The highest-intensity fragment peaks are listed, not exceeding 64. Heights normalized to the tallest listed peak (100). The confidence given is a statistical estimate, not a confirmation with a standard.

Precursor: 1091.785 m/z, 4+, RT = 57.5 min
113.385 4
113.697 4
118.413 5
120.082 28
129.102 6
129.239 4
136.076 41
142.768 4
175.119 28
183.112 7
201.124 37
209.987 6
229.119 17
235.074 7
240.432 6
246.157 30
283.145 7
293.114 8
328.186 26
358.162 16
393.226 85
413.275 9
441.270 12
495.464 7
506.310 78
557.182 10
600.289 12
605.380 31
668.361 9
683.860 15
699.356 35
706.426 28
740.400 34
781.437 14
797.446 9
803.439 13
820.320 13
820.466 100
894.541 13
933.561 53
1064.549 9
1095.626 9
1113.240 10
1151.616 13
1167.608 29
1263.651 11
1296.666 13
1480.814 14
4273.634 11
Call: VEEVELPVEK(ac)VDIIISEWMGYC(cam)LFYESMLNTVIFAR - 90%
Modifications: acetylation on K10 and carbamidomethylation on C22
Formula: C201H307N43O59S3
Source protein: Protein arginine N-methyltransferase 8 (PRMT8, Q9NR22)
Protein positions: 169-204
Species: Homo sapiens
Order not fixed by the main ion series: V1-E2, V4-L6, P7-E26, S27-M28
Assignments:
120.08	immonium F
136.08	immonium Y
175.12	y1+
201.12	a2+
229.12	b2+
246.16	y2+
293.11	int YE
328.19	int VDI
358.16	b3+
393.23	y3+
441.27	int VDII
506.31	y4+
605.38	y5+
699.36	b6+
706.43	y6+
803.44	y7-NH3+
820.47	y7+
933.56	y8+
1151.62	y10+
1263.65	y11-NH3+

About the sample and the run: Source species: Homo sapiens. Digestion was done with trypsin. These are HCD spectra.